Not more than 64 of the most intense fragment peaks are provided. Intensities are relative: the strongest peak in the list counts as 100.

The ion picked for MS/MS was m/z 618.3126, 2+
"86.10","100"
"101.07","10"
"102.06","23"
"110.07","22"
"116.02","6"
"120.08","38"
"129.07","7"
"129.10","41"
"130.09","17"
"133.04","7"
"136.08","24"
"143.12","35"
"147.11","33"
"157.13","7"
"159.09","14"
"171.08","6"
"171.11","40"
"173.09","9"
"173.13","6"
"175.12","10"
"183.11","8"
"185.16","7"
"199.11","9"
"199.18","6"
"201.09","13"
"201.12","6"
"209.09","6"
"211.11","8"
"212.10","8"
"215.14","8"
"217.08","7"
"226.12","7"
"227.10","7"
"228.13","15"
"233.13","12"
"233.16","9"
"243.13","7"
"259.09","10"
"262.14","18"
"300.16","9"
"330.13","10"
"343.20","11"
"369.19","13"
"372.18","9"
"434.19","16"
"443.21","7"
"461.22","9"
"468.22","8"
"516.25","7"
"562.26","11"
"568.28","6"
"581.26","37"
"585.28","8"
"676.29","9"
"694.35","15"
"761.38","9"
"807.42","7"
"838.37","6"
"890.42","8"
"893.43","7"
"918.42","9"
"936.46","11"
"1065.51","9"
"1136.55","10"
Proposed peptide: VAEELIFGDDK
Posterior probability: 99%
Modified residues: none
Formula: C55H86N12O20
Monoisotopic mass: 1234.6081 Da
Error: +2.0 ppm
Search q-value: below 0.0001
Source protein: ATP-dependent zinc metalloprotease YME1 homolog (ymel-1, P54813)
Stretches of unproven order: G8-D9
Fragment ions: 86.10 -> immonium L/I; 129.10 -> y1-18; 171.11 -> b2; 120.08 -> immonium F; 581.26 -> y5; 143.12 -> a2; 147.11 -> y1; 102.06 -> immonium E; 262.14 -> y2; 130.09 -> y1-17; 434.19 -> y4; 694.35 -> y6; 201.09 -> int(AE); 936.46 -> y8; 330.13 -> int(AEE); 1136.55 -> y10; 259.09 -> int(EE); 1065.51 -> y9; 372.18 -> int(EEL); 300.16 -> b3; 173.09 -> int(AE-28); 215.14 -> int(EL-28); 243.13 -> int(EL); 443.21 -> int(AEEL); 807.42 -> y7

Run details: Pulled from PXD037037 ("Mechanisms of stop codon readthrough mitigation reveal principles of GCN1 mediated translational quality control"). Species listed for the study: Caenorhabditis elegans and Homo sapiens. Proteins were cut into peptides with trypsin. The instrument was Q Exactive HF, and the fragmentation method was HCD.